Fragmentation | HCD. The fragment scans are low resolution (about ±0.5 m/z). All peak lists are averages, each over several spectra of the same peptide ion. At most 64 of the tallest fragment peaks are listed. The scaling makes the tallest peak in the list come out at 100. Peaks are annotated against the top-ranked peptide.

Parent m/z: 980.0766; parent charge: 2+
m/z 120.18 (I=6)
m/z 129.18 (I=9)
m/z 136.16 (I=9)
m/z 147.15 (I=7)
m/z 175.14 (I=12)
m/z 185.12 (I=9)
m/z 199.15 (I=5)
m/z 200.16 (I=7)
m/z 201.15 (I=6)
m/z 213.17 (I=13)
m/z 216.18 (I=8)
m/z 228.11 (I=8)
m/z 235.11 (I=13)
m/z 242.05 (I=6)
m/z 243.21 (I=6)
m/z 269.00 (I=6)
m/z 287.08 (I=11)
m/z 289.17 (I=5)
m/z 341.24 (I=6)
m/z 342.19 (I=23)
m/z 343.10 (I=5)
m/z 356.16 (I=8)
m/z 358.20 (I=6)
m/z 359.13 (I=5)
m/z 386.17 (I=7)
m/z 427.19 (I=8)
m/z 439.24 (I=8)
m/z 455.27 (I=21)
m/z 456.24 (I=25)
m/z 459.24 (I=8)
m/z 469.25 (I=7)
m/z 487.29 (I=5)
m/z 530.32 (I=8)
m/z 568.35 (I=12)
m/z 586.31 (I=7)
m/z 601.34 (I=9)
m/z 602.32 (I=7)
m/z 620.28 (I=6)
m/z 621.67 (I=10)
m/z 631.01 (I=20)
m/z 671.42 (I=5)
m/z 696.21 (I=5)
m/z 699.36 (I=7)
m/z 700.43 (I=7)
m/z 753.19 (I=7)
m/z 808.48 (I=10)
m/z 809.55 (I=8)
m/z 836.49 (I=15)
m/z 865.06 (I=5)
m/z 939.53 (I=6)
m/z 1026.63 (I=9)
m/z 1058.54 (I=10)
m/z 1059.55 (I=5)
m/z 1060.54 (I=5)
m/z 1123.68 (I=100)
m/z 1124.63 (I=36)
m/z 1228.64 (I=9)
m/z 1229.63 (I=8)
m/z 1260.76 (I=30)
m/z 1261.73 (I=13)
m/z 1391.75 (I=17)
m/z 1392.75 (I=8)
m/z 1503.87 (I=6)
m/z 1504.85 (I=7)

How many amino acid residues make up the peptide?
Its length is 18 residues.

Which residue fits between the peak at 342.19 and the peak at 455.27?
The match is leucine or isoleucine (L/I): gap 113.08, residue mass 113.08.

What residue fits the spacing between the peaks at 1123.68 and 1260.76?
gap=137.08; residue=histidine (H); residue mass=137.06

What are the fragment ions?
y1: 175.14
y4: 456.24
y9: 939.53
y10: 1026.63
y11: 1123.68
y12: 1260.76
y12^2: 631.01
y13: 1391.75
y14: 1504.85
b2: 213.17
b3: 342.19
b4: 455.27
b5: 568.35
b6: 699.36
b7: 836.49
b14: 1503.87
y3-H2O: 341.24
y4-NH3: 439.24
y16-H2O^2: 865.06
a2: 185.12
a4: 427.19
a6: 671.42
a7: 808.48
y11 isotope: 1124.63
y12 isotope: 1261.73
y13 isotope: 1392.75

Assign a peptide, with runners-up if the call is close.
LVELLMHPSASVLIPALR
Estimated confidence: confident, 99%